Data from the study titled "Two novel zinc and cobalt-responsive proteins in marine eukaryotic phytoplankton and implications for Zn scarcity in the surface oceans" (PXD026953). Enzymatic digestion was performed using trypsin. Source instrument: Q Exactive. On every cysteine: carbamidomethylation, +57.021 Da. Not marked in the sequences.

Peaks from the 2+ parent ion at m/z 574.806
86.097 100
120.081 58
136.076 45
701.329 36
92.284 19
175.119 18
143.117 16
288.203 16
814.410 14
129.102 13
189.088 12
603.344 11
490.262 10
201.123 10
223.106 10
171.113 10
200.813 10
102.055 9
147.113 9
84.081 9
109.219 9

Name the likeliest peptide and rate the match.
GLNNFISDLR
Estimated probability: 99%

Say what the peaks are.
86.097 (Imm-L/I), 120.081 (Imm-F), 143.117 (a2), 171.113 (b2), 175.119 (y1), 201.123 (int IS), 288.203 (y2), 490.262 (y4), 603.344 (y5)

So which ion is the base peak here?
The identity of the m/z 86.097 peak is Imm-L/I: the immonium ion of leucine or isoleucine.

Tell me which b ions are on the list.
b2.

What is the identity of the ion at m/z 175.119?
Peak at m/z 175.119, assigned y1: the last residue (R), charge 1+.